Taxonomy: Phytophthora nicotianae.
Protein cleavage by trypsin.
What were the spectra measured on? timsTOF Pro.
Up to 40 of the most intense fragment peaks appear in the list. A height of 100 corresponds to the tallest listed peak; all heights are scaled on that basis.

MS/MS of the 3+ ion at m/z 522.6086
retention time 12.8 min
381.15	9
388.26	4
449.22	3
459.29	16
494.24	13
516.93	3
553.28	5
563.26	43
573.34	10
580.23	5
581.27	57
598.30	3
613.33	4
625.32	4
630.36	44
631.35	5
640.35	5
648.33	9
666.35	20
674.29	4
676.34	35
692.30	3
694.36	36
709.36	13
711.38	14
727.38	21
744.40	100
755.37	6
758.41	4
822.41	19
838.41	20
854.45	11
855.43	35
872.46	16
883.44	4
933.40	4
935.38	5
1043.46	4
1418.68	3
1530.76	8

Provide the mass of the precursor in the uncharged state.
The calculation (m/z − 1.00728) × 3 returns 1564.804 Da.

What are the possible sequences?
GGHELSLQNGNAGAIK - 0.99

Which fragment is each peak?
y4+ = 388.26, y5+ +A = 459.29, y6+ +N = 573.34, y7+ +G = 630.36, y8+ +N = 744.40, y9+ +Q = 872.46, b4+ = 381.15, b5+ +L = 494.24, b6+ +S = 581.27, b7+ +L = 694.36, b8+ +Q = 822.41, y7-NH3+ = 613.33, y8-NH3+ = 727.38, y9-NH3+ = 855.43, b6-H2O+ = 563.26, b7-H2O+ = 676.34, a6+ = 553.28, p-NH3+++ = 516.93

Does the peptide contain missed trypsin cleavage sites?
No, none.